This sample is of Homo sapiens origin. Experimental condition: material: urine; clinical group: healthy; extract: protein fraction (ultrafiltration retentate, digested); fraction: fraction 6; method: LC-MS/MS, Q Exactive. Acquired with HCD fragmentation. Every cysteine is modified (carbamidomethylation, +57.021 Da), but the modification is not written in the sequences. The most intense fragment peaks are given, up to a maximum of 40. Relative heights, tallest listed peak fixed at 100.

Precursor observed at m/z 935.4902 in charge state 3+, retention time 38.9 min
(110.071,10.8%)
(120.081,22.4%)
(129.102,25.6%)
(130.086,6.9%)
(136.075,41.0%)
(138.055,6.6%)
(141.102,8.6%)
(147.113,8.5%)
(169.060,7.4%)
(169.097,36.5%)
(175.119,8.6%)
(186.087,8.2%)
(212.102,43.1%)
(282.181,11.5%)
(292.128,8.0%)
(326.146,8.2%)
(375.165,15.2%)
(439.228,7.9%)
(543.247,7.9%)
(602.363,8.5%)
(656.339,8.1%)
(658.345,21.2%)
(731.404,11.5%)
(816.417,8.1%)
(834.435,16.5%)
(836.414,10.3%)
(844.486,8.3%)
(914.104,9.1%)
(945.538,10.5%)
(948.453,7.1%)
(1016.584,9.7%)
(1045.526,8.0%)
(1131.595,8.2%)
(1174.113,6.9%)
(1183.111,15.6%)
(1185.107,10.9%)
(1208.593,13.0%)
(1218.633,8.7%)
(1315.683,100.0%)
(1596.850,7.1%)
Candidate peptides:
1. YQDKVSLPNYPAIPSDATLEVQSLR	99%
Modifications: none
Formula: C125H198N32O41
Monoisotopic mass: 2803.4392 Da
Explained intensity: 70%
Bonds covered: 13 of 24
Protein: Aggrecan core protein (ACAN, P16112)
Residues: 100-124
Neutral mass: 2803.449 Da
Ion assignments:
175.119: y(1)
602.363: y(5)
731.404: y(6)
844.486: y(7)
945.538: y(8)
1016.584: y(9)
1131.595: y(10)
1218.633: y(11)
1315.683: y(12)
658.345: y(12)++
1596.850: y(15)
292.128: b(2)
834.435: b(7)
1045.526: b(9)
1208.593: b(10)
816.417: b(7)-H2O
141.102: int. PA-CO
169.097: int. PA
212.102: int. PN
282.181: int. PAI
375.165: int. PNY
656.339: int. PNYPAI
136.075: immonium Y